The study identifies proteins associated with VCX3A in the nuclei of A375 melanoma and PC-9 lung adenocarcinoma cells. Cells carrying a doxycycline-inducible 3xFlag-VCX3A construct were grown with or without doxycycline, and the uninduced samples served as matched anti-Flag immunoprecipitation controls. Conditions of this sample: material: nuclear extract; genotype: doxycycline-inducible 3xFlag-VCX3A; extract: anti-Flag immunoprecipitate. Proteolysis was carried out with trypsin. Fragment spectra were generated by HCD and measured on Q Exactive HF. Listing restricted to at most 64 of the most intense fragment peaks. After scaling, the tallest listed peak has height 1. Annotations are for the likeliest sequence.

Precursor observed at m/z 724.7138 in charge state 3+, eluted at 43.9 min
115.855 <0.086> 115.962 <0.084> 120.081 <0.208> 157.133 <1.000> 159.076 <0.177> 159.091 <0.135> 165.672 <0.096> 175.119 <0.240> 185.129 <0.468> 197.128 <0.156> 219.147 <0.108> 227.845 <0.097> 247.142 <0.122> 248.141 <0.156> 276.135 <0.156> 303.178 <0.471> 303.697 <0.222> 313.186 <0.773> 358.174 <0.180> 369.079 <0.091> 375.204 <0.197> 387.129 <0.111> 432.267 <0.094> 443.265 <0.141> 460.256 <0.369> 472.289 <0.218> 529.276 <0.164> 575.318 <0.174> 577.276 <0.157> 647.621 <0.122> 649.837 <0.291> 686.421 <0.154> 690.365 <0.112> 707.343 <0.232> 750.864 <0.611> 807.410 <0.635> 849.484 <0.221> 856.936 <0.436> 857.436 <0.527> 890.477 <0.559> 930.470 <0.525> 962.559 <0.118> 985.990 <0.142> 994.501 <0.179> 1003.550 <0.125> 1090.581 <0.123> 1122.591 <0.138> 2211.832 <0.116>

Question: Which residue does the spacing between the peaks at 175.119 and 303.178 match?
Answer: The residue matching the gap of 128.059 is glutamine (Q), residue mass 128.059.

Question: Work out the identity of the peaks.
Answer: 175.119 y1; 303.178 y2; 529.276 y4; 649.837 y10 2+; 707.343 y11 2+; 750.864 y12 2+; 807.410 y13 2+; 856.936 y14 2+; 930.470 y15 2+; 994.501 y16 2+; 185.129 b2; 313.186 b3; 460.256 b4; 985.990 y16-NH3 2+; 857.436 b8-NH3; 157.133 a2; 219.147 int(FV-CO); 247.142 int(FV); 248.141 int(QF-CO); 276.135 int(QF); 375.204 int(QFV); 120.081 immonium F

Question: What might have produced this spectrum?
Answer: AIQFVLSDEFSHLRPEQR
How sure: 99%